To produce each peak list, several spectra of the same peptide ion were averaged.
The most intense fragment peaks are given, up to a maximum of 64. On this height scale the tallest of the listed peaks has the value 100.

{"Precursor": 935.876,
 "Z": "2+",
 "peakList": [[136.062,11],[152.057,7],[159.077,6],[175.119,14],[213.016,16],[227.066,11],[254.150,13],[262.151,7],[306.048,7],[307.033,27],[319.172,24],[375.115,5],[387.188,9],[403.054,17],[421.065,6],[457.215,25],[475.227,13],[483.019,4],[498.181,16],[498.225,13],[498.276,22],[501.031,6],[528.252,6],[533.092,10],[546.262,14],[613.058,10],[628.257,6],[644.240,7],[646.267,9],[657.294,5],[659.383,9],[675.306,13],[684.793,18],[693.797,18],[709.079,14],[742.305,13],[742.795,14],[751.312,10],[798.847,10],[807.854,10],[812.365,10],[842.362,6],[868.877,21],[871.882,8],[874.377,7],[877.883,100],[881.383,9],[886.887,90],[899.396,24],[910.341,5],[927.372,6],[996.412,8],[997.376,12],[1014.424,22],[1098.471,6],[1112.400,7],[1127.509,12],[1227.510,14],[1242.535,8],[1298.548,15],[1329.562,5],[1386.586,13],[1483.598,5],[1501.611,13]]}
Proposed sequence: ASIDGSDLDSHEASS(ph)GSR 0.80 or ASIDGSDLDSHEAS(ph)SGSR 0.20
The doubt is over which residue is modified.
From protein: Protein TraG (traG, P33790); Location: 652-669; Taxon: Escherichia coli
Peak annotations (best match): 175.119 is y1, 262.151 is y2, 319.172 is y3, 644.240 is y6, 910.341 is y8, 997.376 is y9, 1112.400 is y10, 159.077 is b2, 387.188 is b4, 646.267 is b7, 874.377 is b9, 1098.471 is b11, 1227.510 is b12, 1298.548 is b13, 475.227 is y5-H3PO4, 546.262 is y6-H3PO4, 675.306 is y7-H3PO4, 812.365 is y8-H3PO4, 899.396 is y9-H3PO4, 1014.424 is y10-H3PO4, 1127.509 is y11-H3PO4, 1242.535 is y12-H3PO4, 1329.562 is y13-H3PO4, 1386.586 is y14-H3PO4, 693.797 is y14-H3PO4(2+), 1501.611 is y15-H3PO4, 751.312 is y15-H3PO4(2+), 807.854 is y16-H3PO4(2+), 254.150 is b3-H2O, 628.257 is b7-H2O, 886.887 is precursor-H3PO4(2+), 375.115 is int(DGSD)

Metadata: Sample from Escherichia coli. The spectra were recorded with HCD fragmentation.